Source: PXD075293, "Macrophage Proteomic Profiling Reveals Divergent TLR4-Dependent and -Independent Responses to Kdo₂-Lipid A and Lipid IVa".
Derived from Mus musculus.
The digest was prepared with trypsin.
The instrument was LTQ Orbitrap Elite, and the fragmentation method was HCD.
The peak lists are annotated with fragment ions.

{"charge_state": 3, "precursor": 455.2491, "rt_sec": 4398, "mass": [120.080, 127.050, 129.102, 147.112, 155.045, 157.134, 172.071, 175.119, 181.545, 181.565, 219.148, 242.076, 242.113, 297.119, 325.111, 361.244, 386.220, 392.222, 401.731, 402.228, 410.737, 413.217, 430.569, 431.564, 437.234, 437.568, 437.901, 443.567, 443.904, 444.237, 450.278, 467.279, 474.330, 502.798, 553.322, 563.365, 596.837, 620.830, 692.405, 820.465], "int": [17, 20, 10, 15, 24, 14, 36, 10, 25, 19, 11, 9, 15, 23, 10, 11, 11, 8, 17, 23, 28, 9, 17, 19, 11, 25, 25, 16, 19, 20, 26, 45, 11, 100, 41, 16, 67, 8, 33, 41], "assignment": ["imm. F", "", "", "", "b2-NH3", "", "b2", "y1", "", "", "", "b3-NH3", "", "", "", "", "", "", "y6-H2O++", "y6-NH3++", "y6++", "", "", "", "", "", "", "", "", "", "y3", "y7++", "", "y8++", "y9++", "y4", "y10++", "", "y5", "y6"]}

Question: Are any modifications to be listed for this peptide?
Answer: Modifications to report: none.

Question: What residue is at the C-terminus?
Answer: R (arginine).

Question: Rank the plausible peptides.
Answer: GNSTAIQELFKR [very strong, 99%]

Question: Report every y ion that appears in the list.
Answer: y1, y3, y4, y5, y6, y7, y8, y9 and y10.

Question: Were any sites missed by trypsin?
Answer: It contains 1, located after K11.